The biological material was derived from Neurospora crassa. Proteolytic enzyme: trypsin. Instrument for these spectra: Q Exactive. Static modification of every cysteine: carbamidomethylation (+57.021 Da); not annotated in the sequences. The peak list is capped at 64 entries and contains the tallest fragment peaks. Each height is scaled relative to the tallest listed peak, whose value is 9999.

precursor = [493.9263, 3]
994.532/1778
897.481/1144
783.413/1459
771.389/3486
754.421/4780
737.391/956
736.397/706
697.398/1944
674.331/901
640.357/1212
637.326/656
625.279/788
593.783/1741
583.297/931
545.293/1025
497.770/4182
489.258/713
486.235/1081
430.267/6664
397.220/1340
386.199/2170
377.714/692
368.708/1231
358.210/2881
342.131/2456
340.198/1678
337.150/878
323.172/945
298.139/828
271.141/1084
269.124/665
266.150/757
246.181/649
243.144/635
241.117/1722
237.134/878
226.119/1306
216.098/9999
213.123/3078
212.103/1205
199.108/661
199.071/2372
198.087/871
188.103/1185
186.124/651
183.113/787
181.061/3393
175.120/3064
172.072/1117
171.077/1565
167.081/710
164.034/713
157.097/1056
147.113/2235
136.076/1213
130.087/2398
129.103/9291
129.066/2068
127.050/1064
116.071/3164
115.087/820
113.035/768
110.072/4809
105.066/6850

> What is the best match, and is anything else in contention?
SQVGNPE[Methyl]GPNKPNK
Match confidence: 0.90

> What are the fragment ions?
129.10 y1-H2O, 130.09 y1-NH3, 147.11 y1, 188.10 a2, 198.09 b2-H2O, 199.07 b2-NH3, 216.10 b2, 243.14 y2-H2O, 269.12 int GNP, 271.14 int VGN, 298.14 b3-NH3, 340.20 y3-H2O, 358.21 y3, 377.71 y7^2, 397.22 int GPNK, 486.24 b5, 489.26 y9-NH3^2, 497.77 y9^2, 583.30 y11^2, 637.33 int PE[Methyl]GPNK, 697.40 y6, 737.39 y7-NH3, 754.42 y7, 897.48 y8, 994.53 y9